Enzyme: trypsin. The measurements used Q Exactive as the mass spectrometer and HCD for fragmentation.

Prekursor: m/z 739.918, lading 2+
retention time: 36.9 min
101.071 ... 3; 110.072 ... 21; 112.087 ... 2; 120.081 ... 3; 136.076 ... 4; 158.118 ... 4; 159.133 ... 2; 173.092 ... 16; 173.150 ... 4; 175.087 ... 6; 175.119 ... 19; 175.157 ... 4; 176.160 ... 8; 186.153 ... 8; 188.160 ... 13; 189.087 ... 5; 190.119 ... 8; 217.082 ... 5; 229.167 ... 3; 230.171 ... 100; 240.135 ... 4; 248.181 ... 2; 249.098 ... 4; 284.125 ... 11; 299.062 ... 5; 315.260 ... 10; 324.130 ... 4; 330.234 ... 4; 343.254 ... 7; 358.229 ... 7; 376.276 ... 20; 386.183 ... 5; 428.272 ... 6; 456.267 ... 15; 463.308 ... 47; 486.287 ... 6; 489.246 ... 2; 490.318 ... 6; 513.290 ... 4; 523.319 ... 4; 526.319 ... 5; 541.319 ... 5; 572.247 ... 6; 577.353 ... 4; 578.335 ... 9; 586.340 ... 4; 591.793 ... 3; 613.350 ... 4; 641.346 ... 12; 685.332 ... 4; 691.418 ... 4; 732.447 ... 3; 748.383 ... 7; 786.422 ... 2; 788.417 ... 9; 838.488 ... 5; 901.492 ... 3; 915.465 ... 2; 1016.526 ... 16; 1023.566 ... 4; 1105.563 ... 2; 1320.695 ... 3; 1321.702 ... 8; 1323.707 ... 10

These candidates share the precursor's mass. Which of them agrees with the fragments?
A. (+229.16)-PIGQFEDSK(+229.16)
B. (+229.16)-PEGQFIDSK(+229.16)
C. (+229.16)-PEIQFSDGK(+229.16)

B fits best. Ion matches (b and y): 5 for A, 12 for B and 3 for C.

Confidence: 0.99
Ions assigned: 230.171 cleaved tag; 463.308 y2; 376.276 y1; 1016.526 b7; 456.267 b2; 641.346 b4; 788.417 b5; 578.335 y3; 428.272 a2; 838.488 y5; 513.290 b3; 1023.566 y7; 691.418 y4; 613.350 a4; 101.071 Imm-Q; 901.492 b6; 120.081 Imm-F